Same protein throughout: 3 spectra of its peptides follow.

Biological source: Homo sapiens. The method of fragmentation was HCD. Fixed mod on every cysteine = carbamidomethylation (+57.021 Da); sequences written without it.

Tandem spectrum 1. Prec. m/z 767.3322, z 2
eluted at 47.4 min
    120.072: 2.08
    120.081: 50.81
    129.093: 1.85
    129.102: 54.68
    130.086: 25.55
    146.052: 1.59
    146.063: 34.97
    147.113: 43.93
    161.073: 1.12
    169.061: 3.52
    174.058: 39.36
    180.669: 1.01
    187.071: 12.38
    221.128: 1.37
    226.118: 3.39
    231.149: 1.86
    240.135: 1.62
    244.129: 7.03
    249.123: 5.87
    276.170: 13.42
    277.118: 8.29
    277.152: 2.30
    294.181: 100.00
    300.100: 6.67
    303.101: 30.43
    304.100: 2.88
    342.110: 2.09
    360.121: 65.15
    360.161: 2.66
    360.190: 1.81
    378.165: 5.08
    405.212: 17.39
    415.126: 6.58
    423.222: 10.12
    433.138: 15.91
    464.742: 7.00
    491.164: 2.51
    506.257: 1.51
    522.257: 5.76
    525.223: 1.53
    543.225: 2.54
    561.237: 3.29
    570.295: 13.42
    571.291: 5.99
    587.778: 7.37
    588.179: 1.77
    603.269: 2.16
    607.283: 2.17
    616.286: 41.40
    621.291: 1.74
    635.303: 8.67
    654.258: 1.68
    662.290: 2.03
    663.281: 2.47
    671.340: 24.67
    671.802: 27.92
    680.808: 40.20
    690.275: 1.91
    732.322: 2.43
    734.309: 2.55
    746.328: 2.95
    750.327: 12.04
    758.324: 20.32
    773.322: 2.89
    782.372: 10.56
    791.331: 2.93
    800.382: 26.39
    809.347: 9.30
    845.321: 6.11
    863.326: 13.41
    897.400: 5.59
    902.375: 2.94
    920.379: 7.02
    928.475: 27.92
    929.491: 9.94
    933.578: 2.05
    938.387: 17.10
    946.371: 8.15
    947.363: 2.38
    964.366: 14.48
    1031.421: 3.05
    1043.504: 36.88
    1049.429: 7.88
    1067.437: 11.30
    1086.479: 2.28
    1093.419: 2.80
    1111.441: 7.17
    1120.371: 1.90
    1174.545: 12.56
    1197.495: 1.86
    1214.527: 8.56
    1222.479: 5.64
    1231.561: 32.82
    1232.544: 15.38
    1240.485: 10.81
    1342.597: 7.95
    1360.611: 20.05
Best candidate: (ac)-MEGMDKETFEFK
Confidence: 99%
Could also be: none
Assignments: 120.081 (Imm-F); 129.102 (y1-H2O); 130.086 (y1-NH3); 146.063 (a1); 147.113 (y1); 169.061 (int. EG-H2O); 174.058 (b1); 187.071 (int. EG); 221.128 (int. TF-CO); 244.129 (int. DK); 249.123 (int. TF); 276.170 (y2-H2O); 277.118 (int. FE); 277.152 (y2-NH3); 294.181 (y2); 303.101 (b2); 342.110 (b3-H2O); 360.121 (b3); 378.165 (int. ETF); 405.212 (y3-H2O); 423.222 (y3); 433.138 (int. EGMD); 464.742 (y7²⁺); 491.164 (b4); 506.257 (int. KETF); 522.257 (y8²⁺); 570.295 (y4); 587.778 (y9²⁺); 588.179 (b5-H2O); 607.283 (y10-H2O²⁺); 616.286 (y10²⁺); 671.340 (y5); 671.802 (y11-H2O²⁺); 680.808 (y11²⁺); 758.324 (precursor-H2O²⁺); 782.372 (y6-H2O); 800.382 (y6); 845.321 (b7-H2O); 863.326 (b7); 928.475 (y7); 946.371 (b8-H2O); 964.366 (b8); 1043.504 (y8); 1111.441 (b9); 1174.545 (y9); 1222.479 (b10-H2O); 1231.561 (y10); 1240.485 (b10); 1342.597 (y11-H2O); 1360.611 (y11)

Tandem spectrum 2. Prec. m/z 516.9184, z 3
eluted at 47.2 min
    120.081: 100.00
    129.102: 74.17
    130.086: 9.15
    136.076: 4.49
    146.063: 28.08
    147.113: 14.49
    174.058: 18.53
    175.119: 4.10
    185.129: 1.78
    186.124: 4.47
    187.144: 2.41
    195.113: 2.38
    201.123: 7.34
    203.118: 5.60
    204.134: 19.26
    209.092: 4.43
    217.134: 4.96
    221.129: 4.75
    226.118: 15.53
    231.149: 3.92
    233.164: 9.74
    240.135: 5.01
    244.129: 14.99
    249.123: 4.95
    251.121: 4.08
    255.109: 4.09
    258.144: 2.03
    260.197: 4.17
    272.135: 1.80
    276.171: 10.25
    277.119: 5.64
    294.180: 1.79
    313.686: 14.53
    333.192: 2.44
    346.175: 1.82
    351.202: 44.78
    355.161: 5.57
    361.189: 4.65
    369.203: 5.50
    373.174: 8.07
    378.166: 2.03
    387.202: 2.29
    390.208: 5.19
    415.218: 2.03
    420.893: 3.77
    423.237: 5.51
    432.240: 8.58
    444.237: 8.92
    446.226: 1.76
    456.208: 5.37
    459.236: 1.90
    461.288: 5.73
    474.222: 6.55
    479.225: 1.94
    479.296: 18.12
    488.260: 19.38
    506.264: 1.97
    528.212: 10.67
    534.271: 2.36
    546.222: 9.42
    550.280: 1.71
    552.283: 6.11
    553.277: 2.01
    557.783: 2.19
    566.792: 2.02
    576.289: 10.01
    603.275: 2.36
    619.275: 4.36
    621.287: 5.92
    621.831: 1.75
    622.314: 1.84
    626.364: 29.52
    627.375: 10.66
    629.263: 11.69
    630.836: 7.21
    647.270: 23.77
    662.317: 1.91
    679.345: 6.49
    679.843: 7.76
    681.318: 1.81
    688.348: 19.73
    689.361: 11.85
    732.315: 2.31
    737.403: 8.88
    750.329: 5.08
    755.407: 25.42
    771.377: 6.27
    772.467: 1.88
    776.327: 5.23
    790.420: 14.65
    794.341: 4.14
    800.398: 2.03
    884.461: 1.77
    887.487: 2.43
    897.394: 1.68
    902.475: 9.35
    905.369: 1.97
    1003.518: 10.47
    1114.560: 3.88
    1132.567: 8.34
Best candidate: (ac)-MDKETFEFKFGK
Confidence: 99%
Could also be: none
Assignments: 120.081 (Imm-F); 129.102 (y1-H2O); 130.086 (y1-NH3); 146.063 (a1); 147.113 (y1); 174.058 (b1); 186.124 (y2-H2O); 204.134 (y2); 209.092 (b3²⁺); 221.129 (int. TF-CO); 240.135 (int. KE-H2O); 244.129 (int. DK); 249.123 (int. TF); 258.144 (int. KE); 276.171 (int. FK); 277.119 (int. FE); 313.686 (y5²⁺); 333.192 (y3-H2O); 351.202 (y3); 355.161 (int. DKE-H2O); 369.203 (y6-H2O²⁺); 373.174 (int. DKE); 378.166 (int. ETF); 420.893 (y10³⁺); 423.237 (int. FKF); 459.236 (y11³⁺); 461.288 (y4-H2O); 474.222 (int. DKET); 479.296 (y4); 506.264 (int. KETF); 528.212 (b4-H2O); 546.222 (b4); 552.283 (int. FEFK); 557.783 (y9-H2O²⁺); 566.792 (y9²⁺); 619.275 (a5); 621.831 (y10-H2O²⁺); 626.364 (y5); 629.263 (b5-H2O); 630.836 (y10²⁺); 647.270 (b5); 679.345 (y11-H2O²⁺); 679.843 (y11-H2O²⁺ 13C); 688.348 (y11²⁺); 737.403 (y6-H2O); 755.407 (y6); 776.327 (b6-H2O); 794.341 (b6); 884.461 (y7-H2O); 902.475 (y7); 905.369 (b7-H2O); 1003.518 (y8); 1114.560 (y9-H2O); 1132.567 (y9)

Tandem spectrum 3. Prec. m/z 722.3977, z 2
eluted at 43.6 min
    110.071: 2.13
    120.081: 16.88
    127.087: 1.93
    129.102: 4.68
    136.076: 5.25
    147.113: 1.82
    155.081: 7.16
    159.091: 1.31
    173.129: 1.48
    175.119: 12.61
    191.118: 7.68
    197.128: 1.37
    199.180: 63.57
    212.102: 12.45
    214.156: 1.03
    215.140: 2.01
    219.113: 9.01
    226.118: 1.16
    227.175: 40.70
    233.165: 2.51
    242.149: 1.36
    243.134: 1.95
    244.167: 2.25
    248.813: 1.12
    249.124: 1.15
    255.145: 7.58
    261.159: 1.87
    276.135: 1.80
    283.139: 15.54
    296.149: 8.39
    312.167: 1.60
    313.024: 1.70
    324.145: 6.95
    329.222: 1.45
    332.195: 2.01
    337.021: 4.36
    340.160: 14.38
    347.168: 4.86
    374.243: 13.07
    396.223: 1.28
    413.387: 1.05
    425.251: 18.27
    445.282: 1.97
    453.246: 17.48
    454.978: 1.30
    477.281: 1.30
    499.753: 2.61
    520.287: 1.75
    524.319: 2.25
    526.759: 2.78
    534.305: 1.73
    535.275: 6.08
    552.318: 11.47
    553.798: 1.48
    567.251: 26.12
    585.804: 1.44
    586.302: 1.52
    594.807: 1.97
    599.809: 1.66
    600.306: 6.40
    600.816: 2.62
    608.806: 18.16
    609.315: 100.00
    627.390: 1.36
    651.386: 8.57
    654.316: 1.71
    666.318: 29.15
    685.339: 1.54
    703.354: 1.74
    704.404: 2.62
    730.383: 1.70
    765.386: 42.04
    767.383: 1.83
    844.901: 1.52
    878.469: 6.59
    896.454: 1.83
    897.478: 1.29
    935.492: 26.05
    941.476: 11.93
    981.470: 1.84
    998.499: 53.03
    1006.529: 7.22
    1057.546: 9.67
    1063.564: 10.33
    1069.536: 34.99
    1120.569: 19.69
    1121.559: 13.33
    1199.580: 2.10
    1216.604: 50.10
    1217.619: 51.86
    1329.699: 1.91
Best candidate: LIPGGAGIVVGYGDR
Confidence: 99%
Could also be: none
Assignments: 127.087 (int. PG-CO); 136.076 (Imm-Y); 155.081 (int. PG); 175.119 (y1); 199.180 (a2); 212.102 (int. PGG); 227.175 (b2); 242.149 (int. AGI); 283.139 (int. PGGA); 340.160 (int. PGGAG); 347.168 (y3); 453.246 (int. PGGAGI); 567.251 (y5); 600.306 (y13-H2O²⁺); 609.315 (y13²⁺); 666.318 (y6); 765.386 (y7); 878.469 (y8); 935.492 (y9); 1006.529 (y10); 1120.569 (y12); 1217.619 (y13)

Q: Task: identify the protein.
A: E3 ubiquitin-protein ligase HECTD3 (HECTD3, Q5T447).

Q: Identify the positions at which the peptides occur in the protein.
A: MEGMDKETFEFK (652-663), MDKETFEFKFGK (655-666), LIPGGAGIVVGYGDR (682-696).

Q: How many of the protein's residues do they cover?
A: 3% coverage, from 30 of 861 residues.